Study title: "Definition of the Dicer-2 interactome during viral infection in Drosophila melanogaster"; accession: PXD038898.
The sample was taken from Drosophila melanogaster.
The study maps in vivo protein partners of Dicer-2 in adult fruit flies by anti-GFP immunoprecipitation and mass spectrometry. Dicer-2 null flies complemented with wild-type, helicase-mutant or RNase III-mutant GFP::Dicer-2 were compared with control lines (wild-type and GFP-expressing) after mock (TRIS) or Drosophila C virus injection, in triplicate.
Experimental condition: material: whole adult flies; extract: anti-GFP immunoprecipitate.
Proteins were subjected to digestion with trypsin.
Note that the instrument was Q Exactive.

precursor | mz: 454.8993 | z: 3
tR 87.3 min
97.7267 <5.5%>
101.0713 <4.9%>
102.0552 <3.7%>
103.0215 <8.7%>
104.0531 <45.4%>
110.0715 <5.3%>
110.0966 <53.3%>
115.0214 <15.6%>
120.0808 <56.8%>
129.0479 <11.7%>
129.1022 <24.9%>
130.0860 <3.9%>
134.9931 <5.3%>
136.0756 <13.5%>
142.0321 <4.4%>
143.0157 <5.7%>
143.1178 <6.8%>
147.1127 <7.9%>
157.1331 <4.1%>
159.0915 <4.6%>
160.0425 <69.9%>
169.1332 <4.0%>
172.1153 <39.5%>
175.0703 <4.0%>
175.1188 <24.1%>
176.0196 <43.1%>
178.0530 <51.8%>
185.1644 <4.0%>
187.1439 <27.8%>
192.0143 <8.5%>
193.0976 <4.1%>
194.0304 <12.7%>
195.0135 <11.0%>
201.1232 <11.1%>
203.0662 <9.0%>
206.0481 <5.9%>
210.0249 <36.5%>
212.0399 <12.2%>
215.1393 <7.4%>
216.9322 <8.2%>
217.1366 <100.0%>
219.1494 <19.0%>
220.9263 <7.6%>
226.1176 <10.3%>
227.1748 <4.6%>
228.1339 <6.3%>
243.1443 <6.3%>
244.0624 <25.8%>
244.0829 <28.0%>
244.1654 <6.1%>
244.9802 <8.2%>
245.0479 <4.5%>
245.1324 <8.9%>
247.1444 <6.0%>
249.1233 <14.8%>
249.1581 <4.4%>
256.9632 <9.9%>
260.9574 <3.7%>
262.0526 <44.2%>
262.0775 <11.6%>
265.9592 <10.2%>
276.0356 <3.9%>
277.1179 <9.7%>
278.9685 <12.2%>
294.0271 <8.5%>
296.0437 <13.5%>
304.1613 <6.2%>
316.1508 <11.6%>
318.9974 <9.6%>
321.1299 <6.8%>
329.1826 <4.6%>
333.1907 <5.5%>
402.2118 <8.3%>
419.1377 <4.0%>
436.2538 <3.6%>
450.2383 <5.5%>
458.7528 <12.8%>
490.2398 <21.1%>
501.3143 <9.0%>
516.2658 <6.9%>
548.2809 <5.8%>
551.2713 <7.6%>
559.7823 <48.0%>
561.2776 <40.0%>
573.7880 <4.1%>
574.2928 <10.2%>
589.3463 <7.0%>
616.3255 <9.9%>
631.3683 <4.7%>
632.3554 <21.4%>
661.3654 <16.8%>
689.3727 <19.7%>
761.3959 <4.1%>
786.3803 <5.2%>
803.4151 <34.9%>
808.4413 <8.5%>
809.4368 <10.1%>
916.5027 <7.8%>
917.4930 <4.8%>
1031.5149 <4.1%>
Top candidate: MISDINKAWER
Probability correct: 99%
Molecular formula: C59H95N17O18S
Monoisotopic mass: 1361.6762 Da
Precursor error: -0.1 ppm
Cleavages seen: 10 of 10
From protein: Spectrin beta chain (beta-Spec, Q00963)
Position in protein: 384-394
Species: Drosophila melanogaster
Measured neutral mass: 1361.676 Da
Peak assignments: 102.06 is immonium E, 104.05 is immonium M, 159.09 is immonium W, 175.12 is y(1), 217.14 is a(2), 245.13 is b(2), 304.16 is y(2), 316.15 is int(ISD), 402.21 is y(6)^2, 450.24 is y(7)-NH3^2, 458.75 is y(7)^2, 490.24 is y(3), 516.27 is y(8)^2, 551.27 is y(9)-NH3^2, 559.78 is y(9)^2, 561.28 is y(4), 616.33 is y(10)^2, 689.37 is y(5), 803.42 is y(6), 916.50 is y(7)